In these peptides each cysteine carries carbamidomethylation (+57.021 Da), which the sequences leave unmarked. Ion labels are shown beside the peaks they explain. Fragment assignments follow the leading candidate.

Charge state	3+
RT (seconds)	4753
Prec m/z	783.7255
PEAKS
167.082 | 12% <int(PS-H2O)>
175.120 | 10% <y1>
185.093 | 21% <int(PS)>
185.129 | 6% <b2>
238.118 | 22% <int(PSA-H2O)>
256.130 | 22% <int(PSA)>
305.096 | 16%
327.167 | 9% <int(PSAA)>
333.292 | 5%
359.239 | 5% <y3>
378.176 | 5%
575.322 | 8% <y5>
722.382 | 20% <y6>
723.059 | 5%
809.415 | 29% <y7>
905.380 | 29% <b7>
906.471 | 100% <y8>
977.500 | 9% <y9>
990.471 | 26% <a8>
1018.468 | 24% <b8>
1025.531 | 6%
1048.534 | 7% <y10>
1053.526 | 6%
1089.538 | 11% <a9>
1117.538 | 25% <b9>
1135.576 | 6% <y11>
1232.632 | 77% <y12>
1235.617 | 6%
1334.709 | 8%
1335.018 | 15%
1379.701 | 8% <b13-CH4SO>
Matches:
1. LAFQEFM(ox)IVPSAAPSFSEALR with a sodium ion in place of a proton (+21.982 Da); the site is not settled [0.90]
Protein: Enolase (SMACR_00379, A0A8S8ZQ61) | Protein positions: 164-184

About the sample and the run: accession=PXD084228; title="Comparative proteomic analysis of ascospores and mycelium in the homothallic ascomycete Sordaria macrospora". Sample: Sordaria macrospora. Sample details: genotype: wild type; medium: SWG medium. The digesting enzyme was trypsin. Fragmentation: HCD; instrument: Q Exactive HF.